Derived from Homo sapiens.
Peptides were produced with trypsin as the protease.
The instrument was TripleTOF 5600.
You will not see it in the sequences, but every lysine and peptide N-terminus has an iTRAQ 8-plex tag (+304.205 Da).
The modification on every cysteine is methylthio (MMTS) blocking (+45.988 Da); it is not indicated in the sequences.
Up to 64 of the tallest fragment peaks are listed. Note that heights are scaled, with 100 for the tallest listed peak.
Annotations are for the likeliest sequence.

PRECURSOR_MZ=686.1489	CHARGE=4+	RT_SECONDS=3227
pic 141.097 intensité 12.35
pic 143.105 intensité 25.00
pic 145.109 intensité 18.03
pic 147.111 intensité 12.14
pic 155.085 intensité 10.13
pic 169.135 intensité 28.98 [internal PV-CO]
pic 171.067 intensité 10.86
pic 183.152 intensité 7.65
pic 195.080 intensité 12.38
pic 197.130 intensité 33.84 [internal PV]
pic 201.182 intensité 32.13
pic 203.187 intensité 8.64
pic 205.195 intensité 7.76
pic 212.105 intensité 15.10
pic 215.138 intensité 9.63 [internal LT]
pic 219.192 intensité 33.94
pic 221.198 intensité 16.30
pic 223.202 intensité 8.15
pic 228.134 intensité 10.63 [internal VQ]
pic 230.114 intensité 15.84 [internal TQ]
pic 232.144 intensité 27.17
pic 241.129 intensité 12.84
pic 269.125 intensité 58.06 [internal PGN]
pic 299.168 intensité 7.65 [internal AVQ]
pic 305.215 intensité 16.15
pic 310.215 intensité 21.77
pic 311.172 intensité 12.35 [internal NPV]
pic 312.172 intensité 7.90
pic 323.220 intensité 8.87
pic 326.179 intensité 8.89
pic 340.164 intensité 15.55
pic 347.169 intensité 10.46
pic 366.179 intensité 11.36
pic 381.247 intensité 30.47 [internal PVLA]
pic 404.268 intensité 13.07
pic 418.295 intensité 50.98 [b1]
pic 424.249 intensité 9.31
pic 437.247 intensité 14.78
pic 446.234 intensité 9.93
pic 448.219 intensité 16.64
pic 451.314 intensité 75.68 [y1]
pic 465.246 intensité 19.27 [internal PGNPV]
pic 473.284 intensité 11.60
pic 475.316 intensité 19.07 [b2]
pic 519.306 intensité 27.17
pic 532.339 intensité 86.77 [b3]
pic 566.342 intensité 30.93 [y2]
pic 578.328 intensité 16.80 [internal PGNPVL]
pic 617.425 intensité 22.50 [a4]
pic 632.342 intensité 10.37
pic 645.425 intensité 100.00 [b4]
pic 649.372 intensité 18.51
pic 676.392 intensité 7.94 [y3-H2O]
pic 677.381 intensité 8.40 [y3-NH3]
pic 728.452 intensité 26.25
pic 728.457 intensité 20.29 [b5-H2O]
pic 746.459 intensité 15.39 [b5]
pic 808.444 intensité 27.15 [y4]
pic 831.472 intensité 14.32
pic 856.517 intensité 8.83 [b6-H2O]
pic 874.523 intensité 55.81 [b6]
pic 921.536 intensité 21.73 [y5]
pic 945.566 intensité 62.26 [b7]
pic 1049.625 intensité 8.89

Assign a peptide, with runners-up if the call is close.
LGGLTQAPGNPVLAVQINQDK, 99%